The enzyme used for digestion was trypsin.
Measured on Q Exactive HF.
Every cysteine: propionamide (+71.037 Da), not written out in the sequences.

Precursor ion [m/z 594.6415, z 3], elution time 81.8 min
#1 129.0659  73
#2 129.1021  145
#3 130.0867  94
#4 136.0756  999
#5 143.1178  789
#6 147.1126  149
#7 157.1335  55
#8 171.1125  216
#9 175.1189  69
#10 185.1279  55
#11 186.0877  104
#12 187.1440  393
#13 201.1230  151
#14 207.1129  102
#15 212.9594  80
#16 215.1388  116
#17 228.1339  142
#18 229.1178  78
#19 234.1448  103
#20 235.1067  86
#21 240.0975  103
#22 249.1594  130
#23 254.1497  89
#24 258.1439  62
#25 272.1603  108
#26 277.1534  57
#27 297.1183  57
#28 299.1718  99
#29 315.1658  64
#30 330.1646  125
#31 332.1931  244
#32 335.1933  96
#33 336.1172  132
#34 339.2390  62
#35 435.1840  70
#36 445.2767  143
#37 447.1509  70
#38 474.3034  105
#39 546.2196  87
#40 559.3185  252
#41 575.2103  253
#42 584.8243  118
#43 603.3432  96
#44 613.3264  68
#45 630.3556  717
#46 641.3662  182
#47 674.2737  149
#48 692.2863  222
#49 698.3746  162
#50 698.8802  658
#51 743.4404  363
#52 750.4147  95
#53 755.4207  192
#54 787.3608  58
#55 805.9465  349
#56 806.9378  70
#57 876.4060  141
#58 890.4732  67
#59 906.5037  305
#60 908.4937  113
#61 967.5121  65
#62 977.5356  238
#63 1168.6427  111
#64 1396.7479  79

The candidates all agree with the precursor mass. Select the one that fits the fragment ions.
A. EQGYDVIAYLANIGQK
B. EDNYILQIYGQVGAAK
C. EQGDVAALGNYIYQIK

Choose A, EQGYDVIAYLANIGQK.

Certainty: 99%
Assignments:
imm. Y	136.0756
int. IG-CO	143.1178
y6	630.3556
y7	743.4404
y8	906.5037
b5-H2O	575.2103
y5	559.3185
y3	332.1931
y9	977.5356
b6	692.2863
int. IG	171.1125
y1	147.1126
b6-H2O	674.2737
y1-H2O	129.1021
y4	445.2767
int. NI	228.1339
b8	876.4060
int. GYD	336.1172
int. YL-CO	249.1594
int. QG	186.0877
b2-H2O	240.0975
int. AY-CO	207.1129
int. LAN	299.1718
y1-NH3	130.0867
int. AY	235.1067
int. GYDV	435.1840
y6-NH3	613.3264
y3-NH3	315.1658
y2-NH3	258.1439
b7-H2O	787.3608
b3-H2O	297.1183
int. YL	277.1534
int. IA-CO	157.1335
int. IA	185.1279